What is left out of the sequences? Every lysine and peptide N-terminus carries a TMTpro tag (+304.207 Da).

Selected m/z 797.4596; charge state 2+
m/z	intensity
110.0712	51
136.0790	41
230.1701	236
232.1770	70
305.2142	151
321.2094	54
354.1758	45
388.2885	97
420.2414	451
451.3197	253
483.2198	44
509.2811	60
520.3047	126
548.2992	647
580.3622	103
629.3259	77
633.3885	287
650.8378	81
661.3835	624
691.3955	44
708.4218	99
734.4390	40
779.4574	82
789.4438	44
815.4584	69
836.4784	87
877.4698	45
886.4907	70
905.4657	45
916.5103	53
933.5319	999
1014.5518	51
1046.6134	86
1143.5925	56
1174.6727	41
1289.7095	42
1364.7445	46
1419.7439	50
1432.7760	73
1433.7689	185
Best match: DQLPGAQEK - firm, 99%
PTMs: only the fixed ones
Molecular formula: C57[13C]14H118N14[15N]4O22
Monoisotopic mass: 1592.9019 Da
Precursor error: +1.7 ppm
Explained intensity: 77%
Backbone bonds with an ion: 8 of 8
Protein match: Broad substrate specificity ATP-binding cassette transporter ABCG2 (Abcg2, Q7TMS5)
Residues: 350-358
Specificity: one end was not made by the enzyme
Order not fixed by the main ion series: none
Fragment annotation:
110.0712	51	?
136.0790	41	?
230.1701	236	?
232.1770	70	?
305.2142	151	cleaved tag
321.2094	54	?
354.1758	45	int(PGAQ)
388.2885	97	?
420.2414	451	b1
451.3197	253	y1
483.2198	44	int(PGAQE)
509.2811	60	?
520.3047	126	a2
548.2992	647	b2
580.3622	103	y2
629.3259	77	?
633.3885	287	a3
650.8378	81	?
661.3835	624	b3
691.3955	44	y3-NH3
708.4218	99	y3
734.4390	40	?
779.4574	82	y4
789.4438	44	?
815.4584	69	b5
836.4784	87	y5
877.4698	45	?
886.4907	70	b6
905.4657	45	?
916.5103	53	y6-NH3
933.5319	999	y6
1014.5518	51	b7
1046.6134	86	y7
1143.5925	56	b8
1174.6727	41	y8
1289.7095	42	?
1364.7445	46	?
1419.7439	50	?
1432.7760	73	?
1433.7689	185	?

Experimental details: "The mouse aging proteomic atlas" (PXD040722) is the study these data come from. The material is from Mus musculus. For digestion, trypsin was used. The mass spectrometer was Orbitrap Fusion Lumos.